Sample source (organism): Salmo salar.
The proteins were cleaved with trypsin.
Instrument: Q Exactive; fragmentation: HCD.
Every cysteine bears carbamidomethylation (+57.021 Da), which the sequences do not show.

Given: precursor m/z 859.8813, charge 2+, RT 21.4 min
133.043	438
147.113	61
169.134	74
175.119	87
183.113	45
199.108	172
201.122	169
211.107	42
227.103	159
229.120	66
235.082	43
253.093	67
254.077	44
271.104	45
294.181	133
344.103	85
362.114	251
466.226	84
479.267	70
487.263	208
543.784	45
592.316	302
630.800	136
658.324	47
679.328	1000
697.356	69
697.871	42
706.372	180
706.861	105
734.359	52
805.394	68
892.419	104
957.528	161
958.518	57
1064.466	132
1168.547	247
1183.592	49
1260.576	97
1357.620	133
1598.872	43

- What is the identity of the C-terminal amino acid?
  Arginine [R].

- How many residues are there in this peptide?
  Peptide length = 16 residues.

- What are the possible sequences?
  1. NSCPPVGDSFGNPTNR 0.99

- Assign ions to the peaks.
  175.119  y1
487.263  y4
658.324  y6
805.394  y7
892.419  y8
1064.466  y10
1260.576  y12
630.800  y12^2
679.328  y13^2
362.114  b3
344.103  b3-18
199.108  internal PT
294.181  internal PPV
466.226  internal PPVGD
133.043  immonium C(cam)

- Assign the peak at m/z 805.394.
  m/z 805.394 represents y7, namely the last 7 residues (FGNPTNR), charge 1+.

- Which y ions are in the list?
  y1, y4, y6, y7, y8, y10, y12 and y13.

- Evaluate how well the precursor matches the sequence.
  A theoretical m/z of 859.8812 puts the error at +0.1 ppm.

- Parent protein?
  Glutathione peroxidase (gpx3, A0A1S3SWV1), residues 154 to 169.